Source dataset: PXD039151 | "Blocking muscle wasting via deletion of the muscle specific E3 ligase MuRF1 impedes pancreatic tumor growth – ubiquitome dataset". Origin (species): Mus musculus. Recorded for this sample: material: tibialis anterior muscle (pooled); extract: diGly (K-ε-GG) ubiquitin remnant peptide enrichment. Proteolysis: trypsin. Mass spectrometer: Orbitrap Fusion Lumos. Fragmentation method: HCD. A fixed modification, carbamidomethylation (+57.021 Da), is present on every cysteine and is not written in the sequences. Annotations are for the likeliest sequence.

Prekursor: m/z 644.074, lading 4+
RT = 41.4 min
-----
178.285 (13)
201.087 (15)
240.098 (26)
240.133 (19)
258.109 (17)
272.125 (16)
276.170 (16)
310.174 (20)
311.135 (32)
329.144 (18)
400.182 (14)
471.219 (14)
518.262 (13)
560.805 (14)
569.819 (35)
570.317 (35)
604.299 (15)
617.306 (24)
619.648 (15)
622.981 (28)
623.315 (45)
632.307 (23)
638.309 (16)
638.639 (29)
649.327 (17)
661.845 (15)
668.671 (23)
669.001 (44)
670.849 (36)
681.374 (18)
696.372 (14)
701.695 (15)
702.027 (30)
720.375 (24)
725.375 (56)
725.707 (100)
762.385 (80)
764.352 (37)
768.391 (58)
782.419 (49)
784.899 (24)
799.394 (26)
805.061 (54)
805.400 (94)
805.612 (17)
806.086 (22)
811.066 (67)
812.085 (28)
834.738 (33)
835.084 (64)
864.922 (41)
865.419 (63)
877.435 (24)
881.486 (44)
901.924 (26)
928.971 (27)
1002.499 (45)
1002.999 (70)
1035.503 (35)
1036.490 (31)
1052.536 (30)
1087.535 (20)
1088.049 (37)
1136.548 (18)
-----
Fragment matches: 310.174: y2 +YK; 681.374: y5 +GKW; 782.419: y6 +T; 881.486: y7 +V; 569.819: y9^2+ +EK; 670.849: y11^2+ +SD; 720.375: y12^2+ +V; 784.899: y13^2+ +E; 864.922: y14^2+ +C; 928.971: y15^2+ +K; 619.648: y15^3+; 1002.499: y16^2+ +F; 668.671: y16^3+; 701.695: y17^3+ +V; 1087.535: y18^2+ +A; 725.375: y18^3+; 811.066: y20^3+ +EQ; 834.738: y21^3+ +A; 272.125: b3 +AAE; 400.182: b4 +Q; 471.219: b5 +A; 617.306: b11^2+; 560.805: y9-H2O^2+; 661.845: y11-H2O^2+; 311.135: int. AEQ-H2O; 329.144: int. AEQ; 570.317: y9^2+ iso1; 669.001: y16^3+ iso1; 702.027: y17^3+ iso1; 725.707: y18^3+ iso1; 865.419: y14^2+ iso1; 1002.999: y16^2+ iso1
Shortlist:
1. AAEQAVFKCEVSDEKVTGKWYK, 0.99
PTMs: only the fixed ones
Formula: C115H177N29O36S
Monoisotopic mass: 2572.2632 Da
Matched intensity: 52%
Bond coverage: 16 of 21
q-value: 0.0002
From protein: Myosin-binding protein C, fast-type (Mybpc2, Q5XKE0)
Position in protein: 447-468
Species: Mus musculus